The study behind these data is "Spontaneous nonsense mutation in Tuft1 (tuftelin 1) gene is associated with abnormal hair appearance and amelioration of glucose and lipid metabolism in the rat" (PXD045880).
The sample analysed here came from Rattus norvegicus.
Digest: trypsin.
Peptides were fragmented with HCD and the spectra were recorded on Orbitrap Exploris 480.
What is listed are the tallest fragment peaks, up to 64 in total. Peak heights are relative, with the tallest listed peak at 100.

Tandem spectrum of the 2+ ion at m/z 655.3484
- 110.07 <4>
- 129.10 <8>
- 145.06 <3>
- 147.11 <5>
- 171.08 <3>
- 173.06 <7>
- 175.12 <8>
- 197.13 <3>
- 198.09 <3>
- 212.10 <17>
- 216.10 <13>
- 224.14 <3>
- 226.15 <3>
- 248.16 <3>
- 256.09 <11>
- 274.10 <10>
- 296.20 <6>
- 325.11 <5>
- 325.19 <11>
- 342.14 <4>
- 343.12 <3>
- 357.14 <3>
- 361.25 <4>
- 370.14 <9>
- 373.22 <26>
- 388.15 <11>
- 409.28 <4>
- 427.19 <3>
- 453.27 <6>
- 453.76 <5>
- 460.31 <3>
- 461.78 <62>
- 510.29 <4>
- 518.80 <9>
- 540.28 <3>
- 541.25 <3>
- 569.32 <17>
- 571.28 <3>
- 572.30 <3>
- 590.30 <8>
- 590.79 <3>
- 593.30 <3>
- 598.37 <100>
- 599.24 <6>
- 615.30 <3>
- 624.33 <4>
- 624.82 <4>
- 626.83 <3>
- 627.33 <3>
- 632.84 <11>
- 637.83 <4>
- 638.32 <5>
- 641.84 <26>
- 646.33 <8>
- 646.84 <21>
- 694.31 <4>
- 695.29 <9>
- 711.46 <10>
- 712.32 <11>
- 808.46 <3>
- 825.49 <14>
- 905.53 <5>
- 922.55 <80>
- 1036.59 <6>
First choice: GDTNPNIPKPTR
Confidence: firm
PTMs: none
Formula: C55H92N18O19
Precursor mass error: +2.8 ppm
Explained intensity: 78%
Cleavages seen: 9 of 11
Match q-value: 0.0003
Species: Rattus norvegicus
Observed mass: 1308.682 Da
Residues the ladder does not order: P8-K9, P10-T11
Fragment assignments: 175.12 y1 | 373.22 y3 | 598.37 y5 | 711.46 y6 | 825.49 y7 | 922.55 y8 | 461.78 y8(2+) | 1036.59 y9 | 518.80 y9(2+) | 569.32 y10(2+) | 626.83 y11(2+) | 173.06 b2 | 274.10 b3 | 388.15 b4 | 599.24 b6 | 712.32 b7 | 808.46 y7-NH3 | 905.53 y8-NH3 | 453.27 y8-NH3(2+) | 510.29 y9-NH3(2+) | 256.09 b3-H2O | 370.14 b4-H2O | 694.31 b7-H2O | 695.29 b7-NH3 | 145.06 a2 | 646.33 precursor-H2O(2+) | 646.84 precursor-NH3(2+) | 198.09 internal TN-H2O | 212.10 internal NP | 216.10 internal TN | 226.15 internal PK | 325.19 internal PNI | 427.19 internal TNPN